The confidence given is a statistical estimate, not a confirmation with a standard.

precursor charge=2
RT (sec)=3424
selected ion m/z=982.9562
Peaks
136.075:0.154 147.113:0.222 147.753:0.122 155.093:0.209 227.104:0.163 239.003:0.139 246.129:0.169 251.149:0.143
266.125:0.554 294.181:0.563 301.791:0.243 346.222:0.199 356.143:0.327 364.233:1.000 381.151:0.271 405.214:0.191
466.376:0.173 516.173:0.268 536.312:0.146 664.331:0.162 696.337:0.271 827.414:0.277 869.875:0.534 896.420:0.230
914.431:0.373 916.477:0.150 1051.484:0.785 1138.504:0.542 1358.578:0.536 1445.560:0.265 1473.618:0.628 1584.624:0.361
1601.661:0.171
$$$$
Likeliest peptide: IIHQDGYSPEEC(cam)LEFK
Conf.: very strong
Mods: carbamidomethylation on C12
Precursor mass error: -0.4 ppm
Cleavages seen: 11 of 15
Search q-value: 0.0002
Source protein: Guanine nucleotide-binding protein G(t) subunit alpha-2 (Gnat2, P50149)
Observed mass: 1963.898 Da
Order not shown by the fragments: P9-E11, L13-E14
Identified fragments: 136.08 imm Y, 147.11 y1, 227.10 int. PE, 251.15 int. IH, 266.13 int. HQ, 294.18 y2, 346.22 b3-H2O, 356.14 int. PEE, 364.23 b3, 381.15 int. HQD, 405.21 y3-H2O, 516.17 int. PEEC(cam), 536.31 y4, 664.33 b6, 696.34 y5, 827.41 b7, 869.88 y14^2, 896.42 b8-H2O, 914.43 b8, 1051.48 y8, 1138.50 y9, 1358.58 y11, 1473.62 y12, 1584.62 y13-NH3, 1601.66 y13

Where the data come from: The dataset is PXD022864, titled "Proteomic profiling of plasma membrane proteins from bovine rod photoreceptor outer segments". Species listed for the study: Bos taurus and Mus musculus. Proteins digested with trypsin/LysC on paramagnetic beads; retinal sections dissolved in SDS/Tris; C18 trap and HSS T3 column, 90 min gradient; Q Exactive HF DDA, positive mode. The sample: material: retina serial section; section number: 2. The protease used was trypsin. The fragmentation method was HCD, and the measurements were made on Q Exactive HF.